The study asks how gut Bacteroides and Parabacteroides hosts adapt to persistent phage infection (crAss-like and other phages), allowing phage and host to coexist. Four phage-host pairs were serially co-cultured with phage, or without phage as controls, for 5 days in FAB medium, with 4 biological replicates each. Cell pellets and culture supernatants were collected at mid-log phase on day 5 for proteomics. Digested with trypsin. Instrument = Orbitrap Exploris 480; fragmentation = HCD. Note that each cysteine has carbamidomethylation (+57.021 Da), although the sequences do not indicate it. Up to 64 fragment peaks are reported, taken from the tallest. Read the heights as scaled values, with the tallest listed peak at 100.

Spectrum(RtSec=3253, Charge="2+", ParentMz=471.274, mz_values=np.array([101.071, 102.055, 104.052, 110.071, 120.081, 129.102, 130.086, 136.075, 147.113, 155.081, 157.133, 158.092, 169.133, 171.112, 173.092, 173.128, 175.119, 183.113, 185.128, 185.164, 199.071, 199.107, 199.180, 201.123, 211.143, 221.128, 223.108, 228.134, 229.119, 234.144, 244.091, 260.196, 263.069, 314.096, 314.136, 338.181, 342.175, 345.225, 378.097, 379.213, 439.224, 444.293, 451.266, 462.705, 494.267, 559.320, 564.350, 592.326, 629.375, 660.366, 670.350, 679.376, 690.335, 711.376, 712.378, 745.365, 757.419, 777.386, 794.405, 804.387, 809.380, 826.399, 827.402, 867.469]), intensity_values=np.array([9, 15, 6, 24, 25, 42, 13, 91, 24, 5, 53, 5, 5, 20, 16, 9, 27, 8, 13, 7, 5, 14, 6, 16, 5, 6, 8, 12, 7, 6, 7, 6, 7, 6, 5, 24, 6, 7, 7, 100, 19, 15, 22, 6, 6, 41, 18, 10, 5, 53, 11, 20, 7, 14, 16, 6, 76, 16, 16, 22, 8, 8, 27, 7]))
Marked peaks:
175.12 → y1
345.23 → y3
444.29 → y4
559.32 → y5
660.37 → y6
757.42 → y7
379.21 → y7(2+)
185.13 → b2
158.09 → y1-NH3
157.13 → a2
314.14 → internal-PTD
Peptide: ALPTDVVAR (prob. 99%)
Mods: none | Formula: C41H72N12O13 | Share of listed intensity explained: 35% | Cleavages seen: 6 of 8 | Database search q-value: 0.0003
Probably mixed in: M[Oxidation]DDLIYR (2+, m/z 471.22): b2 263.07, y2 338.18, b3 378.10, y3 451.27, y4 564.35, y5 679.38, y6 794.41